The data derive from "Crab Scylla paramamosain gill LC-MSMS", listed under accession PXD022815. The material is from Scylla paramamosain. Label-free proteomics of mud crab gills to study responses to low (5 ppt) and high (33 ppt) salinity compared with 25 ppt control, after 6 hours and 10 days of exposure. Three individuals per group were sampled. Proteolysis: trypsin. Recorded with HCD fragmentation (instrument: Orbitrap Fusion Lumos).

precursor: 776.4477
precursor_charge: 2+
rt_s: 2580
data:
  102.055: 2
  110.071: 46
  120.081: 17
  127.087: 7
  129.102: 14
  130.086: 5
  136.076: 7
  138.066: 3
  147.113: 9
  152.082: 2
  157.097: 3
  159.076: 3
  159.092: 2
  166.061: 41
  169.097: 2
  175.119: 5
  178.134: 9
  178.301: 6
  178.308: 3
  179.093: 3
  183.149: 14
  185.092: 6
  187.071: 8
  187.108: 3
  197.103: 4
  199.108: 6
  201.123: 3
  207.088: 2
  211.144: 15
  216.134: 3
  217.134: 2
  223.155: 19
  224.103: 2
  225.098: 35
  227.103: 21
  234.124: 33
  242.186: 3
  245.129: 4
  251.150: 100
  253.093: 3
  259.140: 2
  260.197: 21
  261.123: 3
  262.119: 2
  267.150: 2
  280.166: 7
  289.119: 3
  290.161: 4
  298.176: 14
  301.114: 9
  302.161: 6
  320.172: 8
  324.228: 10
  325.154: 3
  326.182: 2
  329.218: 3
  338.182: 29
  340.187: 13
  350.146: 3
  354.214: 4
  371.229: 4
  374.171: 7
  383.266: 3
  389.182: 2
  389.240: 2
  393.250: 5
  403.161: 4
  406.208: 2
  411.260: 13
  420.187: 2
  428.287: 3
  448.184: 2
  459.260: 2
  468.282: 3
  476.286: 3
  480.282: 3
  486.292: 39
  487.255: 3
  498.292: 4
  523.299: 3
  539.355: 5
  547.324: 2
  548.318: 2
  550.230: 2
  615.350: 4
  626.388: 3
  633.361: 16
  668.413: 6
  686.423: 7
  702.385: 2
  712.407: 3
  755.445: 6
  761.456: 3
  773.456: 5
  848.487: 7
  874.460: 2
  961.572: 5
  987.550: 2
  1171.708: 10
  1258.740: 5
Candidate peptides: unidentified
Precursor neutral mass: 1550.881 Da